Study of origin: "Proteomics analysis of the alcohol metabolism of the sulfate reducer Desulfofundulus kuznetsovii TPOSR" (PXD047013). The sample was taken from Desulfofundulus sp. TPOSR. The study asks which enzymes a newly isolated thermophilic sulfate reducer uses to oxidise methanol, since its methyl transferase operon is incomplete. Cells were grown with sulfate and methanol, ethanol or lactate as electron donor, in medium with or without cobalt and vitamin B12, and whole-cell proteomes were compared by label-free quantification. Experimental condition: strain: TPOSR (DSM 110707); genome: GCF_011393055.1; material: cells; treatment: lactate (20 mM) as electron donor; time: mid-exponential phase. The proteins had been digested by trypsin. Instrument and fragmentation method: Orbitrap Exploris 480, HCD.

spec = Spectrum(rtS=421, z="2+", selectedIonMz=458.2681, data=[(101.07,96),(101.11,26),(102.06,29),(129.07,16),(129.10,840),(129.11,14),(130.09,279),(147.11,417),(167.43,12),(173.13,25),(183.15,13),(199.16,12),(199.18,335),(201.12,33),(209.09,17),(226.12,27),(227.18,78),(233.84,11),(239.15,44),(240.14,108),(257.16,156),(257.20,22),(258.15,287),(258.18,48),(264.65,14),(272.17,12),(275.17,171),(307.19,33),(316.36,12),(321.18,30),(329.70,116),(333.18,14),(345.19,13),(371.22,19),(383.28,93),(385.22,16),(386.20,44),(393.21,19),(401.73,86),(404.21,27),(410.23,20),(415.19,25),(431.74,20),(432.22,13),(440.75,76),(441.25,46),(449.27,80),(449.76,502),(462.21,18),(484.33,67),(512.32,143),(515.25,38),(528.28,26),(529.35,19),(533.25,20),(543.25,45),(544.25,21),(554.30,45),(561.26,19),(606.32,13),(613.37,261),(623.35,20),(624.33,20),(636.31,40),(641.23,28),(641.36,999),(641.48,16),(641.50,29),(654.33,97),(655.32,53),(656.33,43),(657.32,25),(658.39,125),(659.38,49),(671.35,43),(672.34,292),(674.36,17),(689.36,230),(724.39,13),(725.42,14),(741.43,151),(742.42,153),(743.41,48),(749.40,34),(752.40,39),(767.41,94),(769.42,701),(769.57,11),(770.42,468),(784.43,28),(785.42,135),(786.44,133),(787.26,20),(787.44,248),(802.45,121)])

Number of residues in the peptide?
7 residues in total.

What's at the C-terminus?
Lysine, symbol K.

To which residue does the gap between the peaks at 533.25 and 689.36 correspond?
The spacing comes out at 156.11. That corresponds to arginine (R), residue mass 156.10.

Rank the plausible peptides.
1) LIREEQK	secure, 99%

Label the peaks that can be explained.
147.11 y1 | 275.17 y2 | 404.21 y3 | 533.25 y4 | 689.36 y5 | 345.19 y5^2+ | 802.45 y6 | 401.73 y6^2+ | 227.18 b2 | 383.28 b3 | 512.32 b4 | 641.36 b5 | 321.18 b5^2+ | 769.42 b6 | 385.22 b6^2+ | 129.10 y1-H2O | 130.09 y1-NH3 | 257.16 y2-H2O | 258.15 y2-NH3 | 386.20 y3-H2O | 515.25 y4-H2O | 671.35 y5-H2O | 672.34 y5-NH3 | 784.43 y6-H2O | 785.42 y6-NH3 | 393.21 y6-NH3^2+ | 623.35 b5-H2O | 624.33 b5-NH3 | 752.40 b6-NH3 | 199.18 a2 | 484.33 a4 | 613.37 a5 | 741.43 a6 | 449.27 parent-H2O^2+ | 449.76 parent-NH3^2+ | 415.19 REE internal | 528.28 IREE internal | 543.25 REEQ internal | 101.07 Imm-Q | 101.11 Imm-K | 102.06 Imm-E | 129.11 Imm-R

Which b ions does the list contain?
b2, b3, b4, b5 and b6.

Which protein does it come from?
Rubrerythrin (GFC01_13280, A0A6N7IT31, Desulfofundulus thermobenzoicus), residues 139 to 145.

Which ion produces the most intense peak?
m/z 641.36: b5, the first 5 residues (LIREE), charge 1+.

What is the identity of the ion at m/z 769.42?
The signal at m/z 769.42 is annotated b6: the first 6 residues (LIREEQ), charge 1+.